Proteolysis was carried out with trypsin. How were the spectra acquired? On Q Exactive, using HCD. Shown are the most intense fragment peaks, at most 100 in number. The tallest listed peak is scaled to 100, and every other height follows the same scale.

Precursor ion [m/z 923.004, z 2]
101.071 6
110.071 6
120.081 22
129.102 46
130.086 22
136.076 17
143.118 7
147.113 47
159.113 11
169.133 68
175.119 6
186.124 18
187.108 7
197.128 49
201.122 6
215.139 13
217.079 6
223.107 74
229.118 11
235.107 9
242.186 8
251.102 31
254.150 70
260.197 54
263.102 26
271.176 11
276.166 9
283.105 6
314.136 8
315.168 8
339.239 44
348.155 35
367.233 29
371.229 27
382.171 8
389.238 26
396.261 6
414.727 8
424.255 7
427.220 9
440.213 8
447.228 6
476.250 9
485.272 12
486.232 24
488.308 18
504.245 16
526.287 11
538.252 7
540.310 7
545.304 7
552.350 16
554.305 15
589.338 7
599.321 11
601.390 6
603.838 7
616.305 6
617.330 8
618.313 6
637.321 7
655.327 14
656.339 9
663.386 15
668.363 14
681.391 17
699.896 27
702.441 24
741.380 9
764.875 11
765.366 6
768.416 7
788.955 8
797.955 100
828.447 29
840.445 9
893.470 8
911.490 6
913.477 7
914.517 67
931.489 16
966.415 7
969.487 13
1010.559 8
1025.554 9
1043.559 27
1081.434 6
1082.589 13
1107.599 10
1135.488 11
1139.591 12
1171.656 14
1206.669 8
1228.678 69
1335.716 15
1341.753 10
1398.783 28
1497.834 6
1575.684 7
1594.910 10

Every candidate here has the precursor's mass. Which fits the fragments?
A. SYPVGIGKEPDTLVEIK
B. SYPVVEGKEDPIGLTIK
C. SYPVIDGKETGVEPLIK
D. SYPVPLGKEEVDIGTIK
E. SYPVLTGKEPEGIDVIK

Final answer: A, SYPVGIGKEPDTLVEIK. Matched b and y ions: 21 for A, 10 for B, 10 for C, 10 for D and 10 for E.

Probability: 99%
Fragment annotation: 797.955 y15++; 223.107 a2; 254.150 internal PVG; 1228.678 y11; 169.133 internal PV-CO; 914.517 y8; 260.197 y2; 197.128 internal PV; 147.113 y1; 129.102 y1-H2O; 348.155 b3; 251.102 b2; 367.233 internal PVGI; 1398.783 y13; 1043.559 y9; 699.896 y13++; 371.229 y3-H2O; 389.238 y3; 486.232 b5-H2O; 702.441 y6; 130.086 y1-NH3; 488.308 y4; 186.124 internal GK; 136.076 Y immonium; 552.350 internal PVGIGK; 504.245 b5; 931.489 b9; 655.327 internal PDTLVE; 1171.656 y10; 215.139 internal TL; 599.321 b6-H2O; 526.287 internal PDTLV; 229.118 internal VE; 1341.753 y12; 1594.910 y15; 427.220 internal PDTL; 1025.554 y9-H2O; 656.339 b7-H2O; 476.250 a5; 617.330 b6; 314.136 internal PDT; 242.186 y2-H2O; 315.168 internal GKE; 788.955 y15-H2O++; 424.255 internal PVGIG; 913.477 b9-H2O; 589.338 a6; 601.390 y5; 201.122 internal VE-CO; 447.228 b4